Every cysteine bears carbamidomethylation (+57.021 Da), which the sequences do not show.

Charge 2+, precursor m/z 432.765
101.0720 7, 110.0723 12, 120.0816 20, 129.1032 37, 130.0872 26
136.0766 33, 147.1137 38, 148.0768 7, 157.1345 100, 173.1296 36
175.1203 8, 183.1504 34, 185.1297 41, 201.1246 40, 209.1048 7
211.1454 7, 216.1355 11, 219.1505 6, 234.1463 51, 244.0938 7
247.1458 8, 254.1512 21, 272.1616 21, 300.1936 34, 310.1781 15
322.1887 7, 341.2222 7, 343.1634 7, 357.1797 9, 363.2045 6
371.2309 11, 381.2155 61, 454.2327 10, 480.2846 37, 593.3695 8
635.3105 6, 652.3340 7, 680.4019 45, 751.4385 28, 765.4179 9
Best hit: LASIVFSK [almost certain]
Formula: C41H69N9O11
Intensity explained: 78%
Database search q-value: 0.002
Organism: Candida albicans
Observed mass: 863.515 Da
Peptide ends: one end was not made by the enzyme
Fragment assignments: 157.13 (a2), 381.22 (y3), 234.15 (y2), 680.40 (y6), 185.13 (b2), 201.12 (internal SI), 147.11 (y1), 480.28 (y4), 129.10 (y1-18), 173.13 (internal SI-28), 300.19 (internal SIV), 751.44 (y7), 130.09 (y1-17), 254.15 (b3-18), 272.16 (b3), 120.08 (imm. F), 216.14 (y2-18), 371.23 (internal ASIV), 593.37 (y5), 247.15 (internal VF), 363.20 (y3-18), 219.15 (internal VF-28)

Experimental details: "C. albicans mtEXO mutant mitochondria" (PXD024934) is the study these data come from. The sample was sourced from Candida albicans. The study examines how loss of the main mitochondrial RNA-degrading complex (mtEXO) changes the mitochondrial proteome of Candida albicans. Proteins from mitochondria isolated from mutant and control strains were compared by LC-MS/MS. Recorded for this sample: material: isolated mitochondria; extract: FASP trypsin digest. Digestion protease: trypsin. Precursors were fragmented using HCD; instrument: LTQ Orbitrap Elite.